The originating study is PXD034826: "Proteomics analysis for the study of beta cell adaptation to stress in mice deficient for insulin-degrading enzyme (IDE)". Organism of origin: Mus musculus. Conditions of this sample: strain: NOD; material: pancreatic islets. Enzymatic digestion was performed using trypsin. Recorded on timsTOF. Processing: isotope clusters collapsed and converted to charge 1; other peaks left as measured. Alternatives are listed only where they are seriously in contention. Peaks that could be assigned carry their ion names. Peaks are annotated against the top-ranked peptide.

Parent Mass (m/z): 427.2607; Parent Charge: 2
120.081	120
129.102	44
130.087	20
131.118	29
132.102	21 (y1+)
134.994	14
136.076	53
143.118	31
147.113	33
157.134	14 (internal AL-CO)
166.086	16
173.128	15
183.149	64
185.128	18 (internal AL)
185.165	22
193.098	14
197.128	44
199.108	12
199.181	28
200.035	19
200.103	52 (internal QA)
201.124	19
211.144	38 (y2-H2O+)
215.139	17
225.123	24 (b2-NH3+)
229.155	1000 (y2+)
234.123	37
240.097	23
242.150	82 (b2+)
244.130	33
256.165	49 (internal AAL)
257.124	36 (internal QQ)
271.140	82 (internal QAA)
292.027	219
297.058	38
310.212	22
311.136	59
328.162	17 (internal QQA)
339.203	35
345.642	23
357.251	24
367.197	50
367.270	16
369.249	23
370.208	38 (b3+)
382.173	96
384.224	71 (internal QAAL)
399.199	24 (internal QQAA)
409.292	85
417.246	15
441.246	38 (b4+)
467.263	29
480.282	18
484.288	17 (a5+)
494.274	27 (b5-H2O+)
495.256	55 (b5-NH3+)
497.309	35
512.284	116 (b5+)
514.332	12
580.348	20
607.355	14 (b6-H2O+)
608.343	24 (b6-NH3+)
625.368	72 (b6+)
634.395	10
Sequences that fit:
1. LQQAALPI, 65%
2. LQQAAIPI, 30%
Measured neutral mass: 852.507 Da